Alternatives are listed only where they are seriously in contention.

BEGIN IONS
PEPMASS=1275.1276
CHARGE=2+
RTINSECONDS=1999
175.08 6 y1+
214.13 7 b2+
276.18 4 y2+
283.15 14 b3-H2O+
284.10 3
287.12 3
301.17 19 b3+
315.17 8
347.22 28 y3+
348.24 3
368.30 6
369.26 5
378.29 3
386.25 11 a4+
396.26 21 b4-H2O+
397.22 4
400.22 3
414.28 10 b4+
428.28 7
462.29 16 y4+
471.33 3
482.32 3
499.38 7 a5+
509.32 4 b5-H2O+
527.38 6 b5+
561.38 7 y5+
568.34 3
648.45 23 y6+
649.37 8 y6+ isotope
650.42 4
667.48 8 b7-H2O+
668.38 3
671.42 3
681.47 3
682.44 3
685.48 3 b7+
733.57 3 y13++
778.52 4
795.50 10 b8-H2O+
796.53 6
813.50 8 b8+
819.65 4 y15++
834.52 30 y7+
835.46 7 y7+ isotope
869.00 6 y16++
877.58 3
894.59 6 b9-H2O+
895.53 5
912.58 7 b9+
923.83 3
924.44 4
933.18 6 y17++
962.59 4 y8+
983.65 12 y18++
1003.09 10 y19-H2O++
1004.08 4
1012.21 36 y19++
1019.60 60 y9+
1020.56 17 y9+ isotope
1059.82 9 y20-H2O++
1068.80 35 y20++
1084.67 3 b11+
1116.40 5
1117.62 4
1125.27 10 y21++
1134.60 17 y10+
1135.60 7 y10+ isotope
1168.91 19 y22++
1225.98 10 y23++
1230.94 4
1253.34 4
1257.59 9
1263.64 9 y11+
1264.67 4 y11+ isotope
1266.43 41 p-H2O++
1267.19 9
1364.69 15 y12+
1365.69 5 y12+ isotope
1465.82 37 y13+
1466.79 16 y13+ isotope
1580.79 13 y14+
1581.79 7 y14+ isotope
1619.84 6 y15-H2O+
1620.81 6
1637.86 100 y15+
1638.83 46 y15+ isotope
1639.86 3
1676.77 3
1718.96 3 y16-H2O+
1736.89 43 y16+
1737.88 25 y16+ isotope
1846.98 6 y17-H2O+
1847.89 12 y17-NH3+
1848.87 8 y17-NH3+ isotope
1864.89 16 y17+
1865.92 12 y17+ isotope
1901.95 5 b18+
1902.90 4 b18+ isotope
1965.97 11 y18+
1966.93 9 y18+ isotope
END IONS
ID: VNSILGTQVGDTTEDGKWSVDATR
Est. probability: 0.99
Alternative assignments: nothing close
Modified residues: none; Monoisotopic mass: 2548.2405 Da; Error: +0.0 ppm; Share of listed intensity explained: 87%; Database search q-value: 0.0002; Measured neutral mass: 2548.241 Da; Order not fixed by the main ion series: none

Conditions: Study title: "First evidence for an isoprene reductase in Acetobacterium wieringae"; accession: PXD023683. Digestion protease: trypsin. Setup: Orbitrap Fusion Lumos, HCD. Fragment tolerance: 0.5 m/z.